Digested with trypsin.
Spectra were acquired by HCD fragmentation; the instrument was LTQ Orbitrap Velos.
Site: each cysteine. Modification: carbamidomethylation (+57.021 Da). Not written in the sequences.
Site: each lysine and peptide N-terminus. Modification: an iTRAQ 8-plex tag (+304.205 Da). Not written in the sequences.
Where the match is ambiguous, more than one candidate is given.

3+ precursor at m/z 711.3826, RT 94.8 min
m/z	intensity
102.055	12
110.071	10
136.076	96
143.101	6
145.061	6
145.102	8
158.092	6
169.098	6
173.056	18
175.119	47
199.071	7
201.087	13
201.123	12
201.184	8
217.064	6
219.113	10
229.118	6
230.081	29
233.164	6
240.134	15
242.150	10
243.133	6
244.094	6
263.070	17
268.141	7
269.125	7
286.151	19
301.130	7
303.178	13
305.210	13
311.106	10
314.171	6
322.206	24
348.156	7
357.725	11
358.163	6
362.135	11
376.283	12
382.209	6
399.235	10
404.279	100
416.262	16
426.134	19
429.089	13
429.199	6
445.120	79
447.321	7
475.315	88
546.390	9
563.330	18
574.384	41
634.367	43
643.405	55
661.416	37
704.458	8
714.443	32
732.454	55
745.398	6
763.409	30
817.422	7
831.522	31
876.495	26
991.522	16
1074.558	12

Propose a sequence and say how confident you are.
VAVSAVYM(+15.99)DLEAFLQR (prob. 99%)

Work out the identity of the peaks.
102.055 imm. E, 136.076 imm. Y, 158.092 y1-NH3, 175.119 y1, 201.087 internal-EA, 201.123 internal-DL-CO, 219.113 internal-AF, 229.118 internal-DL, 242.150 internal-LQ, 243.133 internal-LE, 263.070 internal-M(+15.99)D, 286.151 y2-NH3, 303.178 y2, 305.210 intact tag, 311.106 internal-YM(+15.99), 314.171 internal-LEA, 348.156 internal-EAF, 358.163 internal-DLE, 376.283 a1, 382.209 y6^2+, 399.235 y3-NH3, 404.279 b1, 416.262 y3, 426.134 internal-YM(+15.99)D, 429.199 internal-DLEA, 447.321 a2, 475.315 b2, 546.390 a3, 563.330 y4, 574.384 b3, 634.367 y5, 643.405 b4-H2O, 661.416 b4, 704.458 a5, 714.443 b5-H2O, 732.454 b5, 745.398 y6-H2O, 763.409 y6, 831.522 b6, 876.495 y7, 991.522 y8, 1074.558 y9-CH4SO

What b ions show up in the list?
b1, b2, b3, b4, b5 and b6.

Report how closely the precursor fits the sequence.
That is an error of -1.4 ppm, since the calculated m/z is 711.3836.

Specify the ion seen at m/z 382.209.
m/z: 382.209 | Ion: y6^2+ | Description: the last 6 residues (EAFLQR), charge 2+

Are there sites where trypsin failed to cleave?
There are none.